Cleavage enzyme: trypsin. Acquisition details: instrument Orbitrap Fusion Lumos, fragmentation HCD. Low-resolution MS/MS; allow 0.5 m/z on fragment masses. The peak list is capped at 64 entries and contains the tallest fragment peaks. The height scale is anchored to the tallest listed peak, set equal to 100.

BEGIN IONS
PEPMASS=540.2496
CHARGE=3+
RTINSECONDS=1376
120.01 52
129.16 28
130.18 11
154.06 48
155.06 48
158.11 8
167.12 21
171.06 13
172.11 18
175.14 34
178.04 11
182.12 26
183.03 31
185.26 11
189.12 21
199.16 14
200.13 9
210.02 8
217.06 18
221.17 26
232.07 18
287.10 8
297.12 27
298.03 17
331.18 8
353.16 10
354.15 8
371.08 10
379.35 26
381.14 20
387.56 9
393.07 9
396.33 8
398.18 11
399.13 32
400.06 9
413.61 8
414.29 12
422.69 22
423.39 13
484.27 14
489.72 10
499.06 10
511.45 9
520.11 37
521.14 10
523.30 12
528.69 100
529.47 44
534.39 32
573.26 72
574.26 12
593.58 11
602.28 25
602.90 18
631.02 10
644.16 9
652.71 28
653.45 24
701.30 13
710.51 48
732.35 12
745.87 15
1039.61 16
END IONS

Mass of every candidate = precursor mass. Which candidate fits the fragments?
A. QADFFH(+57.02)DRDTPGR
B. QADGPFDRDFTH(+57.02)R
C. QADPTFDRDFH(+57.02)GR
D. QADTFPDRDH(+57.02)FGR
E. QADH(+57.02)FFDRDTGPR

(D)
The counts of b and y ions that match are 7 for A, 7 for B, 10 for C, 13 for D and 6 for E.

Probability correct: 0.90
Fragment assignments: 120.01 = Imm-F, 172.11 = a(2), 175.14 = y(1), 182.12 = b(2)-H2O, 183.03 = b(2)-NH3, 232.07 = y(2), 287.10 = a(3) or y(4)^2+, 297.12 = b(3)-H2O, 353.16 = y(8)^3+, 379.35 = y(3) or b(7)-H2O^2+, 398.18 = b(4)-H2O, 399.13 = b(4)-NH3, 400.06 = b(4)-NH3 isotope, 422.69 = y(6)^2+, 528.69 = y(8)^2+, 534.39 = p-H2O^3+, 573.26 = y(4), 574.26 = y(4) isotope, 602.28 = y(9)^2+, 652.71 = y(10)^2+, 710.51 = y(11)^2+, 745.87 = y(12)^2+